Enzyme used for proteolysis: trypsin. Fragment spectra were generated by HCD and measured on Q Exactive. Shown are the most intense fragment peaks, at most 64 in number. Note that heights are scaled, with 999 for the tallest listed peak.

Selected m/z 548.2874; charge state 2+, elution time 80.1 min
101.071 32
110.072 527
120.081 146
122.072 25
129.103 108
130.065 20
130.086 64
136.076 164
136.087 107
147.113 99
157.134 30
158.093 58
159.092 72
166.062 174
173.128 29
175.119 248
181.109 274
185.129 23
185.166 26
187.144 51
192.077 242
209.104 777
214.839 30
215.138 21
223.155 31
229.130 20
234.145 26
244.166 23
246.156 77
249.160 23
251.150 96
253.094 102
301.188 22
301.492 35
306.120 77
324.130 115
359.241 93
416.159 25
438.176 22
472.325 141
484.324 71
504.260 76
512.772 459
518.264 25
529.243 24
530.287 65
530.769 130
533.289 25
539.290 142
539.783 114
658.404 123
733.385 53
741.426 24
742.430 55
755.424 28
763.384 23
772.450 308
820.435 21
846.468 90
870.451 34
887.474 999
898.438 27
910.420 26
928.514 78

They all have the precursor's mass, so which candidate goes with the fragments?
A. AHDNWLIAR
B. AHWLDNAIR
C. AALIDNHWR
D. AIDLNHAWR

Option A: AHDNWLIAR. Matched b and y ions per candidate: 11 for A, 5 for B, 2 for C and 3 for D.

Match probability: 99%
Annotation: imm H (110.072) | internal IA-CO (157.134) | y1-NH3 (158.093) | imm W (159.092) | y1 (175.119) | a2 (181.109) | internal IA (185.129) | b2 (209.104) | y2-NH3 (229.130) | y2 (246.156) | internal HD (253.094) | b3-H2O (306.120) | b3 (324.130) | y3 (359.241) | internal DNW (416.159) | b4 (438.176) | y4 (472.325) | y8-NH3 2+ (504.260) | y8 2+ (512.772) | internal DNWL (529.243) | precursor-H2O 2+ (539.290) | y5 (658.404) | y6-NH3 (755.424) | y6 (772.450) | y7-NH3 (870.451) | y7 (887.474)